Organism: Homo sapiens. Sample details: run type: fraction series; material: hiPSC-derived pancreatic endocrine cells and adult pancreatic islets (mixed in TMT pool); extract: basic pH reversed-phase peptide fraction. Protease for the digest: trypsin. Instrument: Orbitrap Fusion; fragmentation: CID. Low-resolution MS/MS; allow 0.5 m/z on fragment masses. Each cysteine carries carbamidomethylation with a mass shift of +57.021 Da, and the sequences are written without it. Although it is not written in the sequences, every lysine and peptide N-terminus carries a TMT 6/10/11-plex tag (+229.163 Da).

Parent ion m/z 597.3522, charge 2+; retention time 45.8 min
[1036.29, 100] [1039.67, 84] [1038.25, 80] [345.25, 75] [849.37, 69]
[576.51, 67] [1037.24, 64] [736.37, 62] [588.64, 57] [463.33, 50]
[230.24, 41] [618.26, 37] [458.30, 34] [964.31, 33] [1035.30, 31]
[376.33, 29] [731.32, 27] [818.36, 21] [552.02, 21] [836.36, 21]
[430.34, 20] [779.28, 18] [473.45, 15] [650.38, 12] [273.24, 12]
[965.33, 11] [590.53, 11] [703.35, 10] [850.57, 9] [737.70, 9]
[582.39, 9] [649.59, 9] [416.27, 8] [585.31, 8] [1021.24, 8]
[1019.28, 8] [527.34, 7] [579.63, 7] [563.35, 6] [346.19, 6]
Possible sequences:
1. EGMALSK - fairly confident
Chemical formula: C46[13C]8H94N10[15N]2O15S; Calculated mass: 1192.6891 Da; Matched intensity: 25%; Organism: Homo sapiens
Annotation:
y1	376.33
y2	463.33
y3	576.51
b2	416.27
b4	618.26
b5	731.32
b6	818.36
a5	703.35
precursor-H2O^2	588.64